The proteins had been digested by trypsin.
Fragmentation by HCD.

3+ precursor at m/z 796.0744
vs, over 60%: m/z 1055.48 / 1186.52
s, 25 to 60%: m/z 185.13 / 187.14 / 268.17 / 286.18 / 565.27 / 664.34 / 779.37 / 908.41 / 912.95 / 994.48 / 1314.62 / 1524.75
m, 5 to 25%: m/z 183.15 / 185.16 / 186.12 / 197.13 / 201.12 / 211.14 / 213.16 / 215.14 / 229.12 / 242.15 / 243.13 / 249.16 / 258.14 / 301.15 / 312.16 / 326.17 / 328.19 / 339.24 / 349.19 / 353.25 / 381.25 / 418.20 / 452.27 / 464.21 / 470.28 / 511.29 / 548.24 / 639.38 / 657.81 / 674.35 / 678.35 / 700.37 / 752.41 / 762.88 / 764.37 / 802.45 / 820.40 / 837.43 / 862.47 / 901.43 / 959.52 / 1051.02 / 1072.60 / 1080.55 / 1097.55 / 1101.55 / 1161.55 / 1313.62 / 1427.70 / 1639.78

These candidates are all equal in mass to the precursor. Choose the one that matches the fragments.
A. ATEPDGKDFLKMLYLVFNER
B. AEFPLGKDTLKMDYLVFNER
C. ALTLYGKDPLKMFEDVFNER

ALTLYGKDPLKMFEDVFNER (C).

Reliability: 99%
Fragment assignments:
y3 +NER	418.20
y4 +F	565.27
y5 +V	664.34
y6 +D	779.37
y7 +E	908.41
y8 +F	1055.48
y9 +M	1186.52
y10 +K	1314.62
y10²⁺	657.81
y11 +L	1427.70
y12 +P	1524.75
y12²⁺	762.88
y13 +D	1639.78
y13²⁺	820.40
y15²⁺ +GK	912.95
y16²⁺ +Y	994.48
y17²⁺ +L	1051.02
y18²⁺ +T	1101.55
b2 +AL	185.13
b3 +T	286.18
b8	862.47
b9 +P	959.52
b10 +L	1072.60
y4-NH3	548.24
b3-H2O	268.17
b4-H2O	381.25
b19-H2O²⁺	1097.55
internal-PL-CO	183.15
internal-GK	186.12
internal-LT-CO	187.14
internal-LT-H2O	197.13
internal-PL	211.14
internal-LT	215.14
internal-GKD	301.15
internal-DPL	326.17
internal-PLK	339.24
internal-YGK	349.19
internal-YGKD	464.21
internal-PLKM	470.28